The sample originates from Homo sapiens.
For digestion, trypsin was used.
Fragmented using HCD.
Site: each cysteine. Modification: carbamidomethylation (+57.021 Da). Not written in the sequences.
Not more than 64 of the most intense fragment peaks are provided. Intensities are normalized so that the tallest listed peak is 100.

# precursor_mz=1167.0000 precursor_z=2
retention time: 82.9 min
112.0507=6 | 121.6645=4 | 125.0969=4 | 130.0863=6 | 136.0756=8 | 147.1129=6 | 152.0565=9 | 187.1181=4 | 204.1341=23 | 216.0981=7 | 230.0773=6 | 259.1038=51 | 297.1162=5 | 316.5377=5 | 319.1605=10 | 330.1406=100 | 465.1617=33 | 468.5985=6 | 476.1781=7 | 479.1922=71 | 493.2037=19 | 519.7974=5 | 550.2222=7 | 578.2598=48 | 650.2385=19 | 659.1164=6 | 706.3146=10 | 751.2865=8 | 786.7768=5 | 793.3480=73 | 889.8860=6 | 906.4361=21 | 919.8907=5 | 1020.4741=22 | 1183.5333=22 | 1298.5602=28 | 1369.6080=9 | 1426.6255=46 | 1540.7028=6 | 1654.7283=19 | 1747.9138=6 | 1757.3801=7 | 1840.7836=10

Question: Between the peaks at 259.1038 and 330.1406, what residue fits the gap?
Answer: Subtraction gives 71.0368, which matches the residue mass of alanine (A) (71.0371).

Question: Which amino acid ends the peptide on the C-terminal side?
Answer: Lysine, written K.

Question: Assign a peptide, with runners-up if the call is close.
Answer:
1. (+43.01)-TGGAYGEDLGADYNLSQVCDGK	99%

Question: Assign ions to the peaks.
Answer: 130.09 y1-NH3 | 136.08 immonium Y | 147.11 y1 | 204.13 y2 | 216.10 internal SQ | 259.10 b3 | 319.16 y3 | 330.14 b4 | 465.16 internal YGED | 479.19 y4 | 493.20 b5 | 550.22 b6 | 578.26 y5 | 706.31 y6 | 793.35 y7 | 906.44 y8 | 1020.47 y9 | 1183.53 y10 | 1298.56 y11 | 1369.61 y12 | 1426.63 y13 | 1654.73 y15 | 1840.78 y17

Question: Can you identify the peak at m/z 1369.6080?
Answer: Assignment for m/z 1369.6080: y12, i.e. the last 12 residues (ADYNLSQVCDGK), charge 1+.

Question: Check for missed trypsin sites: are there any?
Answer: Count: 0.

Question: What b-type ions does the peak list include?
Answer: b3, b4, b5 and b6.